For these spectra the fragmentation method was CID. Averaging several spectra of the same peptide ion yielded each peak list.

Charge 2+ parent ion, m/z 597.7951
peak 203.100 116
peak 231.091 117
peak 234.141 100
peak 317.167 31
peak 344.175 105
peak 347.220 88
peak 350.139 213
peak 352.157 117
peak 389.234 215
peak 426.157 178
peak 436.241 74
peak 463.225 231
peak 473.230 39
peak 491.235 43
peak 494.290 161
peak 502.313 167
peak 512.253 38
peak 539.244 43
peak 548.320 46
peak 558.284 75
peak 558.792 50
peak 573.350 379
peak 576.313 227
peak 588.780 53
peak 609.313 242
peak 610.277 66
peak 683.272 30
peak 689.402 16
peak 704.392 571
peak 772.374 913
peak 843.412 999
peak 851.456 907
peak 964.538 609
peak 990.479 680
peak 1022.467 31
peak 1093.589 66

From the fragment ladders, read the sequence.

The 2+ precursor at m/z 597.7951 corresponds to a neutral mass of 1193.576 Da.

y series | from C-terminus | start H2O + H+ (19.018):
y2 234.141: +215.123 = a gap that fits K + S (order open)
y3 347.220: +113.079 = L/I
y4 494.290: +147.070 = F
y5 609.313: +115.023 = D
y6 772.374: +163.061 = Y
y7 843.412: +71.038 = A
y8 990.479: +147.067 = F
Last y ion to MH+: 204.10 = a gap that fits F + G (order open)

From these steps alone: {204.10}FAYDFL{215.123}. L is written for L/I.

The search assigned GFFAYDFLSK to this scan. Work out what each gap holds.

204.10 Da is GF, whose residues add up to 204.090.
215.123 Da is SK, whose residues add up to 215.127.
Calculated mass 1193.576 Da; observed 1193.576 Da.

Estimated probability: 99%
Assignments: y2 +SK 234.14, y3 +L 347.22, y4 +F 494.29, y5 +D 609.31, y6 +Y 772.37, y7 +A 843.41, y8 +F 990.48, b3 +GFF 352.16, b6-18 683.27, precursor-18(2+) 588.78, YDF internal 426.16, YDFL internal 539.24